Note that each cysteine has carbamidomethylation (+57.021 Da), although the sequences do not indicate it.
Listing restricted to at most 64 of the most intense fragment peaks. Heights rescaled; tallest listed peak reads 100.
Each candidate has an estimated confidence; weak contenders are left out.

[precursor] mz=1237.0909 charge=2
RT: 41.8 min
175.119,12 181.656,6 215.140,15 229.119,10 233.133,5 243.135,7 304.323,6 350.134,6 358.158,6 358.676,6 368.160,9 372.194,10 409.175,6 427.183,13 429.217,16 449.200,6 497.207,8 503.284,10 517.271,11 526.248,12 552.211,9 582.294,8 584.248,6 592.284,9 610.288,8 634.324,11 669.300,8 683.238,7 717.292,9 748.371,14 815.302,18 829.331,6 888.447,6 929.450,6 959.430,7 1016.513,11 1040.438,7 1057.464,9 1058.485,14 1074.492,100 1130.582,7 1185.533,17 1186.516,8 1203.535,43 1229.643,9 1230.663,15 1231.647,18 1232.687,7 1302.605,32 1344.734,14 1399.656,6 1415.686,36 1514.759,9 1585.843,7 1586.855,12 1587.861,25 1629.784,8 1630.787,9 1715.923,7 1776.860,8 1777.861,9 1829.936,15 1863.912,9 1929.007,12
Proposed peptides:
1) EIFGYSFDVLVEPNDNMQDIK (99%)
Mods: none
Monoisotopic mass: 2472.1519 Da
Precursor error: +6.2 ppm
Measured neutral mass: 2472.167 Da
Marked peaks: a2 215.140 | int(VE) 229.119 | b2 243.135 | int(SFD) 350.134 | int(FGY) 368.160 | b3-H2O 372.194 | b4-H2O 429.217 | y4 503.284 | a5 582.294 | b5-H2O 592.284 | b5 610.288 | y5 634.324 | y6 748.371 | y9-NH3 1057.464 | b9 1058.485 | y9 1074.492 | y10-H2O 1185.533 | y10-NH3 1186.516 | y10 1203.535 | y11 1302.605 | y12 1415.686 | y13 1514.759 | y14 1629.784 | y14 isotope 1630.787 | y15 1776.860 | y15 isotope 1777.861

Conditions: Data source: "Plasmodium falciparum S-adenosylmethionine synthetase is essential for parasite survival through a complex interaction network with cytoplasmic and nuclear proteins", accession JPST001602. The sample: organism: Plasmodium falciparum; strain: NF54; extract: streptavidin pull-down of biotinylated proteins; method: nanoLC-MS/MS Orbitrap Exploris 480 DDA positive mode. For digestion, trypsin was used. Method used for fragmentation: HCD.